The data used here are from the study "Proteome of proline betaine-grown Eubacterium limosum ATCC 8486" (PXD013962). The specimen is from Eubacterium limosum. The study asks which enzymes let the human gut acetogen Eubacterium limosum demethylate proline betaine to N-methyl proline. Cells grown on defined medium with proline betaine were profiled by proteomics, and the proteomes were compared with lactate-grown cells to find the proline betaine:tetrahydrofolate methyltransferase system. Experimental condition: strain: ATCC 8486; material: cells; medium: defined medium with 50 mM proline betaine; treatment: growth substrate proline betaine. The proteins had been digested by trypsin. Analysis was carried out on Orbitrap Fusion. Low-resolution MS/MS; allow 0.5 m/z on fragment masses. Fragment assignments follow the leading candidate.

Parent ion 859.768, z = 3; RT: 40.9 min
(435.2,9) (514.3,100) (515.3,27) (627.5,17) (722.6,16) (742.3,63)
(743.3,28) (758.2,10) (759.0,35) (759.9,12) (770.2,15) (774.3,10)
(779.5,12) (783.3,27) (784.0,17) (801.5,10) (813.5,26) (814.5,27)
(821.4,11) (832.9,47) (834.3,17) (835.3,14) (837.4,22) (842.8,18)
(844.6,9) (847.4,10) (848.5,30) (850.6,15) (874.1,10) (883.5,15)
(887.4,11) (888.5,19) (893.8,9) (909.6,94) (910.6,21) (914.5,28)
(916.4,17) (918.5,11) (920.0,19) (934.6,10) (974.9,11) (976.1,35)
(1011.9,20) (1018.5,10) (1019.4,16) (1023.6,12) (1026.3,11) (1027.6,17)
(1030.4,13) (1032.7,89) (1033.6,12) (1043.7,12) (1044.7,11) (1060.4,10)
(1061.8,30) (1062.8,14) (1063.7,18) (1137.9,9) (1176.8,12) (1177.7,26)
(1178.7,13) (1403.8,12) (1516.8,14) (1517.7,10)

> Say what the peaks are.
514.3 -> y4+, 627.5 -> y5+ +L, 742.3 -> y6+ +D, 813.5 -> y7+ +A, 914.5 -> y8+ +T, 1061.8 -> y9+ +F, 758.2 -> y13++, 801.5 -> b7+, 916.4 -> b8+ +D, 1063.7 -> b9+ +F, 1177.7 -> b10+ +N, 1403.8 -> b12+ +PE, 1516.8 -> b13+ +I, 759.0 -> b13++, 832.9 -> b14++ +F, 918.5 -> b16++ +TA, 976.1 -> b17++ +D, 1032.7 -> b18++ +L, 1137.9 -> b20++ +PL, 874.1 -> b15-H2O++, 909.6 -> b16-H2O++, 1023.6 -> b18-H2O++, 515.3 -> y4+ M+1, 743.3 -> y6+ M+1, 1062.8 -> y9+ M+1, 1178.7 -> b10+ M+1, 1517.7 -> b13+ M+1

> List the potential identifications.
{"IIVDSC(cam)LDFNPEIFTADLPLER": "confident"}

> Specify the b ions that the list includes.
b7, b8, b9, b10, b12, b13, b14, b16, b17, b18 and b20.